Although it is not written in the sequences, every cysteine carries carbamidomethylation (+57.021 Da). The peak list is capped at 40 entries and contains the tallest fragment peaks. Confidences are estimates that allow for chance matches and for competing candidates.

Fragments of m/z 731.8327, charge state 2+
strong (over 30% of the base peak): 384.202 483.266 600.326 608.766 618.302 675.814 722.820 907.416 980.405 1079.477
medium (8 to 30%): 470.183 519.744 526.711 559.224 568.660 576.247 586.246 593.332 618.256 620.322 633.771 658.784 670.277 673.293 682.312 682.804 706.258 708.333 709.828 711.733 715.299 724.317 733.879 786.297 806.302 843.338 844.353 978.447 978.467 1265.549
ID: VFHVHSDFSMEK - secure
Modified residues: none
Molecular formula: C66H95N17O19S
Theoretical neutral mass: 1461.6711 Da
Precursor error: -13.8 ppm
Intensity explained: 46%
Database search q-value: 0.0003
Observed mass: 1461.651 Da
Peak annotations: y7 = 843.338; y8 = 980.405; y9 = 1079.477; y10^2+ = 608.766; y11^2+ = 682.312; b3 = 384.202; b4 = 483.266; b5 = 620.322; b11^2+ = 658.784; y11-H2O^2+ = 673.293; b9-H2O^2+ = 519.744; precursor-H2O^2+ = 722.820

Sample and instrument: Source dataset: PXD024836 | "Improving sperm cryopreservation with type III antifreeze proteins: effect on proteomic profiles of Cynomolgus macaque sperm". Experimental condition: organism: Macaca fascicularis; material: sperm. Proteolysis: trypsin. Data were collected on timsTOF Pro.